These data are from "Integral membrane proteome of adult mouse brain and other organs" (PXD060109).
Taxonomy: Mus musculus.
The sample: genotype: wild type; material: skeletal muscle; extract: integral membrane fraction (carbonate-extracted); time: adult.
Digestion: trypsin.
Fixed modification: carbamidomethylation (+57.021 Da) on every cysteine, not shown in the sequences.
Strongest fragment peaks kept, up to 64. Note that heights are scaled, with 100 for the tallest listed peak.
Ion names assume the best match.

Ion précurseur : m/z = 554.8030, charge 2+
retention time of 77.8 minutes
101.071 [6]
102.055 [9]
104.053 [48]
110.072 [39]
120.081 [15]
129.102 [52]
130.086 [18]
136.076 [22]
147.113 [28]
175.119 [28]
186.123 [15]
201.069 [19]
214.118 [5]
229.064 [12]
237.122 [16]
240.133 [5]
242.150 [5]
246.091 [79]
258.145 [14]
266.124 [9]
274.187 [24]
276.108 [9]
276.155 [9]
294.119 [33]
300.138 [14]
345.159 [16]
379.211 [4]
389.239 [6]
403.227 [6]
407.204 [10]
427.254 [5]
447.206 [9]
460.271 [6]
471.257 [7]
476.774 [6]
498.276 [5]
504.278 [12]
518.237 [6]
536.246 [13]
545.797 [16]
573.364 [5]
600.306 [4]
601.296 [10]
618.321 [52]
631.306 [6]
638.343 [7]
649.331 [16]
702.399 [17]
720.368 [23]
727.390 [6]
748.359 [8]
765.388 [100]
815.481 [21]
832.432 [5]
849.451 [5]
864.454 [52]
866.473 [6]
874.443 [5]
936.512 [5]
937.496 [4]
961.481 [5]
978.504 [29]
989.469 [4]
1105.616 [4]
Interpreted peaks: 147.113 -> y1 +K, 276.155 -> y2 +E, 389.239 -> y3 +L, 460.271 -> y4 +A, 573.364 -> y5 +L, 702.399 -> y6 +E, 815.481 -> y7 +I, 476.774 -> y8 2+ +H, 294.119 -> b2 +[Formyl]-QH, 407.204 -> b3 +I, 536.246 -> b4 +E, 649.331 -> b5 +L, 720.368 -> b6 +A, 129.102 -> y1-H2O, 130.086 -> y1-NH3, 258.145 -> y2-H2O, 276.108 -> b2-H2O, 518.237 -> b4-H2O, 266.124 -> a2, 379.211 -> a3, 545.797 -> prec-H2O 2+, 427.254 -> int IELA, 101.071 -> Q immonium, 102.055 -> E immonium, 110.072 -> H immonium
Best candidate: [Formyl]-QHIELALEK 0.90
Calculated mass: 1107.5924 Da
Explained intensity: 36%
Bonds covered: 8 of 8
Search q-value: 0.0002
Protein: MICOS complex subunit Mic60 (Immt, Q8CAQ8)
Residues: 427-435
Species: Mus musculus
Precursor neutral mass: 1107.591 Da
Residues whose order the peaks leave open: none